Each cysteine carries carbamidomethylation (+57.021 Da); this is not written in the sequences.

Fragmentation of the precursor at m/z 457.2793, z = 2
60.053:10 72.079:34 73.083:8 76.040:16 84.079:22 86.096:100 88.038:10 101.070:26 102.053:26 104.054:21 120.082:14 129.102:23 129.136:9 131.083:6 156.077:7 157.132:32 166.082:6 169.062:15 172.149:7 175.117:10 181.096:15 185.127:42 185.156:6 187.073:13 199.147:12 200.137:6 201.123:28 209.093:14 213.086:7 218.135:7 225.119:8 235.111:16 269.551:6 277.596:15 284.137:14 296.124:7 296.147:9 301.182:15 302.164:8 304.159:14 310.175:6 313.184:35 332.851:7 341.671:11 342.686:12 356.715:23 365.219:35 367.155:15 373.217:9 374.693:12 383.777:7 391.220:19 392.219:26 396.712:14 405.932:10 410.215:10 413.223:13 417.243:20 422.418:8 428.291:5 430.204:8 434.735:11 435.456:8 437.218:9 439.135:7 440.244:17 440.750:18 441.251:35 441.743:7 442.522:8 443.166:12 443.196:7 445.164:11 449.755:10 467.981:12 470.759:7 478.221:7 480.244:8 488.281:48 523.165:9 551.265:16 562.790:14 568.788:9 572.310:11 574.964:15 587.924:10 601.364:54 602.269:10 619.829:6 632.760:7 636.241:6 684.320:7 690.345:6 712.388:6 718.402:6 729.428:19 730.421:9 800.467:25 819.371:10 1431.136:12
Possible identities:
1. IAQLAIER: 99%
Modifications: none | Error: +5.2 ppm | Share of listed intensity explained: 36% | Bonds covered: 7 of 7 | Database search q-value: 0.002 | Protein match: 30S ribosomal protein S6--L-glutamate ligase (HFX_2828, I3R8E0) | Protein positions: 282-289 | Protein's organism: Haloferax mediterranei | Cleavage: one end was not made by the enzyme
Fragment annotation: 175.117 = y1, 304.159 = y2, 417.243 = y3, 488.281 = y4, 601.364 = y5, 301.182 = y5^2+, 729.428 = y6, 365.219 = y6^2+, 800.467 = y7, 185.127 = b2, 313.184 = b3, 712.388 = y6-17, 392.219 = y7-17^2+, 157.132 = a2, 86.096 = Imm-L/I, 101.070 = Imm-Q, 102.053 = Imm-E

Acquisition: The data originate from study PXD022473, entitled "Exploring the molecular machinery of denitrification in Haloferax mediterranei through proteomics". Organism of origin: Haloferax mediterranei ATCC 33500. Sample conditions: strain: R-4 (ATCC 33500); material: membrane fraction (detergent micelles); genotype: wild type; treatment: anaerobic with 50 mM nitrate (denitrifying); time: 6 days anaerobic incubation; medium: 20% salt water with 0.5% yeast extract; extract: Triton X-100 solubilised membrane proteins; method: reversed-phase peptide LC, positive ESI QTOF, Auto MS/MS. enzyme=trypsin. Dissociation method: CID.